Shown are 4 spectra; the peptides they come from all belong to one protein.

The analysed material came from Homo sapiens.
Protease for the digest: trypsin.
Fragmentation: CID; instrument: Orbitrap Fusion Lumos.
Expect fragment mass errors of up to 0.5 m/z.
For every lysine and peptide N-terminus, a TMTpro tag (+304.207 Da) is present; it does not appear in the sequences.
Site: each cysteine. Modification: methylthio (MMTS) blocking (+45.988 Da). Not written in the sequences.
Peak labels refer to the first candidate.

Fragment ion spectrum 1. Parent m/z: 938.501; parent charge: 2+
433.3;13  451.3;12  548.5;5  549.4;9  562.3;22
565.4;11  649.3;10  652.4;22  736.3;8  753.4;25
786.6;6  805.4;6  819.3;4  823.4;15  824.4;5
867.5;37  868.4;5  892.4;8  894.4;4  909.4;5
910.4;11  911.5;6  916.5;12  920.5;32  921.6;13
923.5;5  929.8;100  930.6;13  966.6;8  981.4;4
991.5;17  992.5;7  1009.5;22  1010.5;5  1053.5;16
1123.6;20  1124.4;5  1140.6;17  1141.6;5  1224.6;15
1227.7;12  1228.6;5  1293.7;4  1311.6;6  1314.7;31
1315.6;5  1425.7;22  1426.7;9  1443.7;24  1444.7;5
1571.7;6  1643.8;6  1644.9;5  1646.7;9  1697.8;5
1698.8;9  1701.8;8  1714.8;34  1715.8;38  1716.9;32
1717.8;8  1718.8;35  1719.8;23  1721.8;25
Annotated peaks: y1+ 451.3 | y2+ 565.4 | y3+ 652.4 | y4+ 753.4 | y5+ 867.5 | y6+ 966.6 | y7+ 1053.5 | y8+ 1140.6 | y9+ 1227.7 | y10+ 1314.7 | y11+ 1443.7 | b2+ 562.3 | b3+ 649.3 | b4+ 736.3 | b5+ 823.4 | b6+ 910.4 | b7+ 1009.5 | b8+ 1123.6 | b9+ 1224.6 | b10+ 1311.6 | b11+ 1425.7 | b5-H2O+ 805.4 | b6-H2O+ 892.4 | b7-H2O+ 991.5 | b10-H2O+ 1293.7 | a7+ 981.4 | b1+ or y1-H2O+ 433.3 | p-H2O++ 929.8 | b5+ isotope 824.4 | y5+ isotope 868.4 | b6+ isotope 911.5 | b7+ isotope 1010.5 | b8+ isotope 1124.4 | y8+ isotope 1141.6 | y9+ isotope 1228.6 | y10+ isotope 1315.6 | y11+ isotope 1444.7
Best candidate: QESSSSVNTSNK
Probability correct: 0.99

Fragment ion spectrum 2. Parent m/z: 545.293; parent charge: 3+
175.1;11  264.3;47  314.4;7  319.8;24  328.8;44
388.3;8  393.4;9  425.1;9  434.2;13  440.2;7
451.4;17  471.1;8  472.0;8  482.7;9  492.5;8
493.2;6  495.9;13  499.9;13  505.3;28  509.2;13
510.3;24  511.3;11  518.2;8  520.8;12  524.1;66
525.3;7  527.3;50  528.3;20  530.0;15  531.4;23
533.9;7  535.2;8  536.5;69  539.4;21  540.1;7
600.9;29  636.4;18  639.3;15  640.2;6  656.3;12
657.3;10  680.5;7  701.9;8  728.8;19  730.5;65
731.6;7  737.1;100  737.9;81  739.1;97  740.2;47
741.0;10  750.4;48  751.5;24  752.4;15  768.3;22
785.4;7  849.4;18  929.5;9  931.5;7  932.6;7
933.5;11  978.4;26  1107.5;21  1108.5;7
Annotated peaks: y1+ 175.1 | y4+ 527.3 | y4++ 264.3 | y5+ 656.3 | y5++ 328.8 | y6+ 785.4 | y6++ 393.4 | y8++ 499.9 | y10++ 600.9 | b2+ 505.3 | b3+ 636.4 | b4+ 750.4 | b5+ 849.4 | b5++ 425.1 | b6+ 978.4 | b7+ 1107.5 | b10++ 730.5 | y4-NH3+ 510.3 | y5-NH3+ 639.3 | y5-H2O++ 319.8 | y6-NH3+ 768.3 | p-H2O+++ 539.4 | y4-NH3+ isotope 511.3 | y4+ isotope 528.3 | y5-NH3+ isotope 640.2 | b4+ isotope 751.5 | b7+ isotope 1108.5
Best candidate: EAMNVEEPVRR
Probability correct: 0.99

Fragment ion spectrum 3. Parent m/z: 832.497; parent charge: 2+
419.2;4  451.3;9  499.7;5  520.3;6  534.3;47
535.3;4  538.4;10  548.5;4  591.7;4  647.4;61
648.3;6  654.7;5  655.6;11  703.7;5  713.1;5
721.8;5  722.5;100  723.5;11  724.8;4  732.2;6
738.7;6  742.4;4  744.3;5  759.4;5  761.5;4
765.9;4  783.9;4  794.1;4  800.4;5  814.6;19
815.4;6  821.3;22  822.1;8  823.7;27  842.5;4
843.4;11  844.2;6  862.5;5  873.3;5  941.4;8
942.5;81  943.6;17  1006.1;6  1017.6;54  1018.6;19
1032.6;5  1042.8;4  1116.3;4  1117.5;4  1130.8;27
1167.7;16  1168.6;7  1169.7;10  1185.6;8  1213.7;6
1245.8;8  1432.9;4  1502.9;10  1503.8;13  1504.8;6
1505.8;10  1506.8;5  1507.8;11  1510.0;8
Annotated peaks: y1+ 451.3 | y2+ 538.4 | y4+ 722.5 | y7+ 1017.6 | y8+ 1130.8 | y9+ 1245.8 | b1+ 419.2 | b2+ 534.3 | b3+ 647.4 | b4+ 744.3 | b5+ 843.4 | b6+ 942.5 | b9+ 1213.7 | y2-H2O+ 520.3 | p-H2O++ 823.7 | b2+ isotope 535.3 | b3+ isotope 648.3 | y4+ isotope 723.5 | b6+ isotope 943.6 | y7+ isotope 1018.6
Best candidate: NDLPVVPSSK
Probability correct: 0.99

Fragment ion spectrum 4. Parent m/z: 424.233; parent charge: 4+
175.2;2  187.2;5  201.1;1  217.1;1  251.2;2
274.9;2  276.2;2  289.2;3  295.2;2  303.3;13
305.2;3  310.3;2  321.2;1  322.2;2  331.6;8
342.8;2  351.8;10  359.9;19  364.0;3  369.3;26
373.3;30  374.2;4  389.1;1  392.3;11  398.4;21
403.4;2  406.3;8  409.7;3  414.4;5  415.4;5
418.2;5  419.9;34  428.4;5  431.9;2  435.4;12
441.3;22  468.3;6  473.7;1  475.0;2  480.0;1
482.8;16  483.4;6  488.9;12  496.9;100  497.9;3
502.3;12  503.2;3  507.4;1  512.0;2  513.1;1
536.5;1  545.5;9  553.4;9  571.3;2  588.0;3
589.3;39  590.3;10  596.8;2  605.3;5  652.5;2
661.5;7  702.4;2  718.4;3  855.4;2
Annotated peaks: y2+ 276.2 | y3+ 373.3 | y3++ 187.2 | y4+ 502.3 | y5+ 589.3 | y5++ 295.2 | y6+ 702.4 | y6++ 351.8 | y8++ 488.9 | y9++ 545.5 | b1+ 468.3 | b2+ 605.3 | b2++ 303.3 | b3+ 718.4 | b3++ 359.9 | b5++ 496.9 | b5+++ 331.6 | b6++ 553.4 | b6+++ 369.3 | b7+++ 398.4 | b8++ 661.5 | b8+++ 441.3 | y5-H2O+ 571.3 | p-H2O++++ 419.9 | y3+ isotope 374.2 | y4+ isotope 503.2 | y5+ isotope 590.3
Best candidate: YHIHHISEPTR
Probability correct: 0.99

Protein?
Tyrosine-protein phosphatase non-receptor type 13 (PTPN13, Q12923).